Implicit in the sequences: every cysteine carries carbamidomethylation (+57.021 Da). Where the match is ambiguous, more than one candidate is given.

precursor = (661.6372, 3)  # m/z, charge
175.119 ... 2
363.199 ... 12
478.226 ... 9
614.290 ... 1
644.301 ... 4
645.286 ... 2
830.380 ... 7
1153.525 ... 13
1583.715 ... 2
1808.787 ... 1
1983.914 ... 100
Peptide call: (ac)-SNRPAFDYRDESQAER
Conf.: 0.60
Runners-up: nothing close
Assignments: 175.119: y1+; 1153.525: y9+; 1583.715: y13+; 830.380: b7+; 1808.787: b15+

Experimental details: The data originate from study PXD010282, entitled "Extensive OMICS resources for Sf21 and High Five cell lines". Organisms in this study: Spodoptera frugiperda and Trichoplusia ni. Sample conditions: strain: High Five; material: cells; extract: tryptic peptides, high pH reversed-phase prefractionated; method: MaxQuant Andromeda peak list, HCD FTMS. Proteins were subjected to digestion with trypsin. Peaks come from MaxQuant's processed lists, in which most multiply charged fragments are given as 1+.